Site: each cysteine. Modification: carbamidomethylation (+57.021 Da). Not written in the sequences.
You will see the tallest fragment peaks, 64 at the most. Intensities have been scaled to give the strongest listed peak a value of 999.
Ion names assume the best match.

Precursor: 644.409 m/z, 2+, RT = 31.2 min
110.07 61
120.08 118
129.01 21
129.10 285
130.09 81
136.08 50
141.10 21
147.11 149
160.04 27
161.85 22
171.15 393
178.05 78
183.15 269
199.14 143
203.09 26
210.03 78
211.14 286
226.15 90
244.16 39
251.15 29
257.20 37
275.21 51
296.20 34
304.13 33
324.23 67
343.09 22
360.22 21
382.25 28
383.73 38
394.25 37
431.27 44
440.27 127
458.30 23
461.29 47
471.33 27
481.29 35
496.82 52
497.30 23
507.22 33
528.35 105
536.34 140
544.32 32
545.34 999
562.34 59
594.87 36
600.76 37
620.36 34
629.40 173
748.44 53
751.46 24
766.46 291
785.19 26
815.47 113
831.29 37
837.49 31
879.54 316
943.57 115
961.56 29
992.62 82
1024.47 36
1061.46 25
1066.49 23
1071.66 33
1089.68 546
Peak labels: 147.11 [y1 +K], 275.21 [y2 +K], 471.33 [y4 +PV], 528.35 [y5 +G], 629.40 [y6 +T], 766.46 [y7 +H], 383.73 [y7²⁺], 879.54 [y8 +I], 440.27 [y8²⁺], 992.62 [y9 +I], 496.82 [y9²⁺], 1089.68 [y10 +P], 545.34 [y10²⁺], 594.87 [y11²⁺ +V], 199.14 [b2 +VV], 296.20 [b3 +P], 129.10 [y1-H2O], 130.09 [y1-NH3], 257.20 [y2-H2O], 748.44 [y7-H2O], 431.27 [y8-H2O²⁺], 1071.66 [y10-H2O], 536.34 [y10-H2O²⁺], 171.15 [a2], 183.15 [int(PI-CO)], 211.14 [int(PI)], 251.15 [int(IH)], 324.23 [int(PII)], 382.25 [int(GPVK)], 461.29 [int(PIIH)], 562.34 [int(PIIHT)], 110.07 [immonium H]
Peptide call: VVPIIHTGPVKK
Confidence: very strong, 99%
Mods: none
Molecular formula: C61H106N16O14
Theoretical neutral mass: 1286.8074 Da
Intensity explained: 79%

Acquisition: Peptides were produced with trypsin as the protease. MS instrument: Q Exactive | fragmentation: HCD.